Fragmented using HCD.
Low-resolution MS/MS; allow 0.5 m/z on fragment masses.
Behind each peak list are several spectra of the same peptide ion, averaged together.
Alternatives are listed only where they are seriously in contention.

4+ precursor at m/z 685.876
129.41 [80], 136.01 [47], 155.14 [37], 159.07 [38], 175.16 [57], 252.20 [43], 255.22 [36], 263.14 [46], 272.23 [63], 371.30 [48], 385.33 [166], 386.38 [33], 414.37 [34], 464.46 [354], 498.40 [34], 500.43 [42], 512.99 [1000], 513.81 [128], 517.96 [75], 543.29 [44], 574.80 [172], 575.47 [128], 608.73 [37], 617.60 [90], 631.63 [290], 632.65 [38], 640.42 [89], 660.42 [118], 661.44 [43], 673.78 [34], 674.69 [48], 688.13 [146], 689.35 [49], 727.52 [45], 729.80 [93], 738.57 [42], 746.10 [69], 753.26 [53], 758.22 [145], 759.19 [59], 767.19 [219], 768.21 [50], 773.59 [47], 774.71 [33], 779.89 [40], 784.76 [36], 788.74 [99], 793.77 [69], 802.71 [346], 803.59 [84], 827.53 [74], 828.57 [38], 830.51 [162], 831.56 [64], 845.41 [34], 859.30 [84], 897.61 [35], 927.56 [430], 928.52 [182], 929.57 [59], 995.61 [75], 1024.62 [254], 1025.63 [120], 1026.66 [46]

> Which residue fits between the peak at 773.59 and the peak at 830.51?
They sit 56.92 apart, and that matches glycine (G) (residue mass 57.02).

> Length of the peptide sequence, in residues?
Number of residues: 25.

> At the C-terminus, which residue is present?
Residue: arginine (R).

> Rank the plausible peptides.
KLEQLDVAHNLLTGAIPPGIC(+57.02)DLPR, 0.99

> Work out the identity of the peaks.
* 175.16 = y1
* 255.22 = y2-NH3
* 272.23 = y2
* 371.30 = b3
* 385.33 = y3
* 386.38 = y3 13C
* 464.46 = y8(2+)
* 500.43 = y4
* 512.99 = y9(2+)
* 517.96 = b9(2+)
* 574.80 = b10(2+)
* 631.63 = b11(2+)
* 660.42 = y5
* 661.44 = y5 13C
* 688.13 = b12(2+)
* 727.52 = b6
* 738.57 = b13(2+)
* 758.22 = b14-H2O(2+)
* 767.19 = b14(2+)
* 773.59 = y6
* 802.71 = b15(2+)
* 830.51 = y7
* 831.56 = y7 13C
* 859.30 = b16(2+)
* 897.61 = b8
* 927.56 = y8
* 928.52 = y8 13C
* 1024.62 = y9
* 1025.63 = y9 13C

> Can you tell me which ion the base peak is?
The annotation at m/z 512.99 is y9(2+), which stands for the last 9 residues (PPGICDLPR), charge 2+.